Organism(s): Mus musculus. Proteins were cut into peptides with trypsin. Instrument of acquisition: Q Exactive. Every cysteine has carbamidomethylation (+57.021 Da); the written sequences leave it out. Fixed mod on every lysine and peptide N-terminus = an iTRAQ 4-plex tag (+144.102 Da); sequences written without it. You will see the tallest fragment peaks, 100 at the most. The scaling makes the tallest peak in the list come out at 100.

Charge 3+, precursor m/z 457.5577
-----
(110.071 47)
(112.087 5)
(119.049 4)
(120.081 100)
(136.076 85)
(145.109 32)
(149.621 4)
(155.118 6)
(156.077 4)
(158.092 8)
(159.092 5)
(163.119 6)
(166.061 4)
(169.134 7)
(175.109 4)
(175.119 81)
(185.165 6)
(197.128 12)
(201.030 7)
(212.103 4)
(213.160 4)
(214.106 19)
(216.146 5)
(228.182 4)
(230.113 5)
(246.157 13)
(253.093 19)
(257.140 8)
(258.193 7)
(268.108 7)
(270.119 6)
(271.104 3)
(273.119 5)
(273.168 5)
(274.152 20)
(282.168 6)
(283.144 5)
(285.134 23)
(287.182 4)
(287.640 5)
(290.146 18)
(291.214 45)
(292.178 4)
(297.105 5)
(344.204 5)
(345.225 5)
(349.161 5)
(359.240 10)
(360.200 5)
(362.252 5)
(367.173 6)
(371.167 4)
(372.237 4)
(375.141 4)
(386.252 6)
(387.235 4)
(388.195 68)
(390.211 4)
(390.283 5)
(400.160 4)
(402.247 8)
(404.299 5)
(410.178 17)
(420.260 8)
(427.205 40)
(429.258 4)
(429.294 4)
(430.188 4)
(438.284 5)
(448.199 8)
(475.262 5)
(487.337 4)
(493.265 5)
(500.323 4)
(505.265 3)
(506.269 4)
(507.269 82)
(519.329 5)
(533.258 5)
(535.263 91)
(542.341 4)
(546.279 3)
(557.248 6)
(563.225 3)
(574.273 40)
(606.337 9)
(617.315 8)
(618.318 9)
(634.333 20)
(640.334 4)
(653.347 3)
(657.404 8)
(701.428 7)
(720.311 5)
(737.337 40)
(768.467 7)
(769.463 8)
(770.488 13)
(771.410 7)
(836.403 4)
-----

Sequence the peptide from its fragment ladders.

The precursor appears at m/z 457.5577 with charge 3+; its neutral mass is 1369.651 Da.

y ladder, starting at 19.018 for water plus a proton, read from the C-terminus:
y1 175.119: +156.101 = R
y2 290.146: +115.027 = D
y3 427.205: +137.059 = H
y4 574.273: +147.068 = F
y5 737.337: +163.064 = Y
y6 836.403: +99.066 = V
Subtract the last y ion from the whole peptide (MH+): 534.26 = residues left unassigned

b ions read from the N-terminal end; the starting point is a proton (1.007):
b1 274.152: +273.145 = E with the terminal +144.10
b2 388.195: +114.043 = N
b3 535.263: +147.068 = F
b4 634.333: +99.070 = V

Match = ENFVYFHDR, mass (calc.) = 1369.654 Da.

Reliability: secure, 99%
Peak assignments: 120.081 Imm-F, 535.263 b3+, 136.076 Imm-Y, 507.269 a3+, 175.119 y1+, 388.195 b2+, 110.071 Imm-H, 427.205 y3+, 737.337 y5+, 574.273 y4+, 145.109 intact tag, 285.134 internal FH, 274.152 b1+, 634.333 b4+, 214.106 y3++, 253.093 internal HD, 290.146 y2+, 410.178 y3-NH3+, 246.157 a1+, 606.337 a4+, 158.092 y1-NH3+, 257.140 internal FH-CO, 448.199 internal YFH, 557.248 y4-NH3+, 720.311 y5-NH3+, 360.200 a2+, 112.087 Imm-R-NH3, 287.640 y4++, 273.119 y2-NH3+, 400.160 internal FHD, 836.403 y6+, 371.167 b2-NH3+, 563.225 internal YFHD